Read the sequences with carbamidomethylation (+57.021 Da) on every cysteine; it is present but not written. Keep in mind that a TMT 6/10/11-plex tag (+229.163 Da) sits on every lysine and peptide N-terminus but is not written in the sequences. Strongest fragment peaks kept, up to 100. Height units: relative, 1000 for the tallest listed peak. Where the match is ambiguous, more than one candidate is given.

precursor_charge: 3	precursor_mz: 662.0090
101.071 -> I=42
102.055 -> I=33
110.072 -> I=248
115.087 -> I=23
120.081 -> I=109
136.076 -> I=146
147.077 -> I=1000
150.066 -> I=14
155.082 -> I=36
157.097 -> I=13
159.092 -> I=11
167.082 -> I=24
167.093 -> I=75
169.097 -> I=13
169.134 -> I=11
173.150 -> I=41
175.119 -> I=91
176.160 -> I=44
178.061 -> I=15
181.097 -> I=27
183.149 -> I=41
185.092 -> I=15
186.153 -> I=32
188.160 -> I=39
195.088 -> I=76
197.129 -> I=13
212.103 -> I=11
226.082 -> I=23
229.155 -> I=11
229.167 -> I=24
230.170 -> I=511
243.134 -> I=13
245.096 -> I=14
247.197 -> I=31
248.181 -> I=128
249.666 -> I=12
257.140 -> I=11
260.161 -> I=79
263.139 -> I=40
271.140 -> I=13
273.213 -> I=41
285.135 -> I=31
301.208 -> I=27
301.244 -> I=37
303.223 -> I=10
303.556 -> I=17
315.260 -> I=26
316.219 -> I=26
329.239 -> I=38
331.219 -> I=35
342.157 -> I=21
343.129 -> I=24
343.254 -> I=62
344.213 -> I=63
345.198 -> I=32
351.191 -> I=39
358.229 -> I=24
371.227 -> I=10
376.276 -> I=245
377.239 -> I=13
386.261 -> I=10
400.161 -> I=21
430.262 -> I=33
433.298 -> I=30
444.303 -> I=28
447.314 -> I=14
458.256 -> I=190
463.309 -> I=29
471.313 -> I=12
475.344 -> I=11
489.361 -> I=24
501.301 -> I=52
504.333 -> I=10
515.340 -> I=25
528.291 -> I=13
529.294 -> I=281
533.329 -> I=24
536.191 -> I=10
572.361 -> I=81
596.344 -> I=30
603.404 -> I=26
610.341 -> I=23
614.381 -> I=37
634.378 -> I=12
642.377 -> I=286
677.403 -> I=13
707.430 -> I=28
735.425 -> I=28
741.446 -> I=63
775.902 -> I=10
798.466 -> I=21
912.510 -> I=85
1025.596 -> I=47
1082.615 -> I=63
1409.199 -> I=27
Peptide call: NNAIVGNIGHFDNEIQ (0.99)
Modified residues: only the fixed ones
Formula: C83[13C]4H135N24[15N]O28
Bonds covered: 12 of 15
Observed mass: 1983.005 Da
Peptide ends: one end was not made by the enzyme
Order taken from the database: F11-E14
Peak assignments:
| m/z | ion |
|---|---|
| 101.071 | imm Q |
| 102.055 | imm E |
| 110.072 | imm H |
| 120.081 | imm F |
| 147.077 | y1 |
| 157.097 | int VG |
| 167.093 | int GH-CO |
| 195.088 | int GH |
| 230.170 | tag ion |
| 243.134 | y2-NH3 |
| 257.140 | int HF-CO |
| 260.161 | y2 |
| 271.140 | int VGN |
| 285.135 | int HF |
| 316.219 | a1 |
| 342.157 | int GHF |
| 344.213 | b1 |
| 400.161 | int HFD |
| 430.262 | a2 |
| 458.256 | b2 |
| 501.301 | a3 |
| 529.294 | b3 |
| 610.341 | b10(2+) |
| 614.381 | a4 |
| 642.377 | b4 |
| 741.446 | b5 |
| 798.466 | b6 |
| 912.510 | b7 |
| 1025.596 | b8 |
| 1082.615 | b9 |

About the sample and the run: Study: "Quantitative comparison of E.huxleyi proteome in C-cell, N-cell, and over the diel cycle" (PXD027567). The sample under study is from Emiliania huxleyi. Digestion was done with trypsin. Instrument and fragmentation method: Q Exactive HF, HCD.